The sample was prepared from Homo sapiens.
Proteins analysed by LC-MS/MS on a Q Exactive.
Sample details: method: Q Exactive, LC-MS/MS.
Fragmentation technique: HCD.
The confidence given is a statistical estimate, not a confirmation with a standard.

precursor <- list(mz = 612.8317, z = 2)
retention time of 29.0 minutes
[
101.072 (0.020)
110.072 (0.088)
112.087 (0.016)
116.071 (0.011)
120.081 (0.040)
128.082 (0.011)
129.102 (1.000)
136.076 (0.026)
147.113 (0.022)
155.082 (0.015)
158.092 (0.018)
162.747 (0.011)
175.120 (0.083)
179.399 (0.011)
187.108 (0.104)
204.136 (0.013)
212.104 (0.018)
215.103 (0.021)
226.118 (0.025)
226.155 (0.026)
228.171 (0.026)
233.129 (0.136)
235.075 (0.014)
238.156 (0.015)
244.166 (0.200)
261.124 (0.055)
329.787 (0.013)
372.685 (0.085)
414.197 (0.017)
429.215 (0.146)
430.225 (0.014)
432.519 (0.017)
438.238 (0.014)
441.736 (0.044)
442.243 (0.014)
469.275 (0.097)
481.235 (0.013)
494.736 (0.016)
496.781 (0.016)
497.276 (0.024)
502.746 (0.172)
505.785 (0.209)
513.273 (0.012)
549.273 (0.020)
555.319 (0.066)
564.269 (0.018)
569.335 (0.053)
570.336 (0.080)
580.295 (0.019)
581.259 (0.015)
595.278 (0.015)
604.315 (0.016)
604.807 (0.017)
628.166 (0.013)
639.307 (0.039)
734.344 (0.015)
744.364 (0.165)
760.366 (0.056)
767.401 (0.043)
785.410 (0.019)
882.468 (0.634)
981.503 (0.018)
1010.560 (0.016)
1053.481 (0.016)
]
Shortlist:
* N(deam)VKPSQTPQPK | confident
Elemental formula: C53H89N15O18
Monoisotopic mass: 1223.6510 Da
Mass error: -1.8 ppm
Explained intensity: 62%
Backbone bonds with an ion: 7 of 10
Neutral mass: 1223.649 Da
Fragment ions: imm. Q = 101.072; y1-H2O = 129.102; y1 = 147.113; a2 = 187.108; b2 = 215.103; y2-H2O = 226.155; y2 = 244.166; internal PSQT = 414.197; y8++ = 441.736; y4 = 469.275; y9-H2O++ = 496.781; y9-NH3++ = 497.276; y9++ = 505.785; y10++ = 555.319; precursor-NH3++ = 604.315; internal PSQTPQ = 639.307; y7-H2O = 767.401; y7 = 785.410; y8 = 882.468; b9 = 981.503; y9 = 1010.560